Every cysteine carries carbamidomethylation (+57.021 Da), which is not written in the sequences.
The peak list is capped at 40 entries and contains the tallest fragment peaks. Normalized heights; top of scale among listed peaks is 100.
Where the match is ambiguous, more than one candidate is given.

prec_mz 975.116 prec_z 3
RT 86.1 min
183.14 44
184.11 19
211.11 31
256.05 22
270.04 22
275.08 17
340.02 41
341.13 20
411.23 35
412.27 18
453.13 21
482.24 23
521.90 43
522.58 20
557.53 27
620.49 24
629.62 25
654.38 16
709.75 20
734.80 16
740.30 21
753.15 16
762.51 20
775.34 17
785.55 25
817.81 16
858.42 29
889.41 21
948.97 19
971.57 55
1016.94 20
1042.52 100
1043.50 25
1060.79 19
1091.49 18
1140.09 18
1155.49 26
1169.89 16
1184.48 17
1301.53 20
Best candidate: TEDDGFQYEAMIPIEAAPAQGAEGGEVK
P(correct): 0.60
Lower-ranked matches: none
Measured neutral mass: 2922.326 Da
Fragment assignments: 1042.52 (y_11) | 521.90 (y_11^2) | 557.53 (y_12^2) | 1184.48 (y_13) | 762.51 (y_16^2) | 775.34 (b_7-18) | 1043.50 (y_11 13C)

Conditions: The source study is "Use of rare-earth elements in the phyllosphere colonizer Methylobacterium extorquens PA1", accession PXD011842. Sample organism: Methylorubrum extorquens PA1. Sample conditions: strain: PA1; material: bacterial cells. Digestion of the proteins employed trypsin. Peptides were fragmented with HCD and the spectra were recorded on Orbitrap Fusion. The fragment scans are low resolution (about ±0.5 m/z).